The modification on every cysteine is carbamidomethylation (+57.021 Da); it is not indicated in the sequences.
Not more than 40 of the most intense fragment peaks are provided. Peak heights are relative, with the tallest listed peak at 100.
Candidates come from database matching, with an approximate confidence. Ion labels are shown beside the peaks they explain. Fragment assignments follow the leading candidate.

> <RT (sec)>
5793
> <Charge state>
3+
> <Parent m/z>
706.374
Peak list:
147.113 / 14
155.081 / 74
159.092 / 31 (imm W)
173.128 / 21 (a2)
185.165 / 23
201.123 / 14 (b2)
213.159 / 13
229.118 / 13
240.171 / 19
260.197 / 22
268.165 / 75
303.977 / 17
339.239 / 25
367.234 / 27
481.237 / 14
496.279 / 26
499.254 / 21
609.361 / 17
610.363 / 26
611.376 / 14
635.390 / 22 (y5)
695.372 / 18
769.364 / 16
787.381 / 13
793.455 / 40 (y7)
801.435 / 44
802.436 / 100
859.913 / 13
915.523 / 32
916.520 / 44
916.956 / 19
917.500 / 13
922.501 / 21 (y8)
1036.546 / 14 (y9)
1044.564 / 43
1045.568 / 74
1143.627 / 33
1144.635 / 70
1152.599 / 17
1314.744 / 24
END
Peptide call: TVPQTATPVWNESASFLIR [0.90]
PTMs: none | Monoisotopic mass: 2116.0953 Da | Bond coverage: 5 of 18 | From protein: Extended synaptotagmin-1 (ESYT1, A0AAF6DMB5) | Species: Bos taurus | Measured neutral mass: 2116.100 Da
Looks chimeric with: PGIVELPSLEDLK/2 at m/z 705.40, with y1 147.11, b2 155.08, y2 260.20, b3 268.17, b4 367.23, b5 496.28, b6 609.36, y7 801.44

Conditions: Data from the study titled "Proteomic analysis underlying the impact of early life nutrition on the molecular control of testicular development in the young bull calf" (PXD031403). Organism(s): Bos taurus. Sample details: material: testes parenchyma. Proteins were subjected to digestion with trypsin. The spectra come from Q Exactive, and fragmentation was by HCD.